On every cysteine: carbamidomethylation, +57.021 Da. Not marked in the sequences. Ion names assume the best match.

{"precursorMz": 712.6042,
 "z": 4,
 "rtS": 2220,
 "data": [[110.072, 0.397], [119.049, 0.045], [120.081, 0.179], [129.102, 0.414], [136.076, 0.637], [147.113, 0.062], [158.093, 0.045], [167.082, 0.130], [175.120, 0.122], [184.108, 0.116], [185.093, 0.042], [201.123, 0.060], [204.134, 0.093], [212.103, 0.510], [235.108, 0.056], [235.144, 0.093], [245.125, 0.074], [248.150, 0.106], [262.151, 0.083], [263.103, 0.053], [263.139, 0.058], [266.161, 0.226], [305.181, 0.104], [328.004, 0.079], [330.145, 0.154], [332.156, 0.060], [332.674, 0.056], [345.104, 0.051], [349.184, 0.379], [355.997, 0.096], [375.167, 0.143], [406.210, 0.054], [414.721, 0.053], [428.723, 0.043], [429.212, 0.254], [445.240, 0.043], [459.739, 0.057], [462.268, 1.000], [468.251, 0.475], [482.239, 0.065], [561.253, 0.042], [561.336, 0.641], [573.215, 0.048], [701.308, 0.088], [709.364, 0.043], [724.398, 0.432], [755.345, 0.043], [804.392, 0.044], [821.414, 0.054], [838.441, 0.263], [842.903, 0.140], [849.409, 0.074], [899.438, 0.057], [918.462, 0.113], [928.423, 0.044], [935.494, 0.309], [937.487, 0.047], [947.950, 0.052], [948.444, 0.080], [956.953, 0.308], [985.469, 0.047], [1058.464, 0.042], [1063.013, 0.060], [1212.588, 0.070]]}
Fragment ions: 175.120 = y1; 262.151 = y2; 349.184 = y3; 462.268 = y4; 561.336 = y5; 724.398 = y6; 838.441 = y7; 935.494 = y8; 468.251 = y8++; 266.161 = b2; 184.108 = b3++; 482.239 = b4; 709.364 = b6; 428.723 = b7++; 985.469 = b8; 1212.588 = b10; 842.903 = b15++; 899.438 = b16++; 956.953 = b17++; 158.093 = y1-NH3; 245.125 = y2-NH3; 332.156 = y3-NH3; 445.240 = y4-NH3; 821.414 = y7-NH3; 918.462 = y8-NH3; 459.739 = y8-NH3++; 248.150 = b2-H2O; 947.950 = b17-H2O++; 948.444 = b17-NH3++; 201.123 = int LS; 212.103 = int PN; 235.144 = int YV-CO; 263.139 = int YV; 345.104 = int GGDD; 375.167 = int PNY; 110.072 = H immonium; 120.081 = F immonium; 136.076 = Y immonium
Putative peptide: HKTDLNFENLKGGDDLDPNYVLSSR - secure, 98%
Chemical formula: C123H191N35O43 | Precursor mass error: +1.5 ppm | Explained intensity: 77% | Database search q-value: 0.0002 | Order taken from the database: H1-K2, L5-N6, N9-L10, K11-D15

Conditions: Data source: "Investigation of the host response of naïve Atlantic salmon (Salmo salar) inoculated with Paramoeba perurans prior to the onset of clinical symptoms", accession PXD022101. In terms of species, the sample is from Salmo salar. Serum diluted in Tris/SDS buffer, reduced with DTT, FASP clean-up, iodoacetamide alkylation, trypsin digestion, C18 StageTip desalting; 60 min C18 nanoLC gradient, Q Exactive data-dependent top-12 HCD, label-free. The sample: material: blood serum. Enzyme used for proteolysis: trypsin. Instrument: Q Exactive; fragmentation: HCD.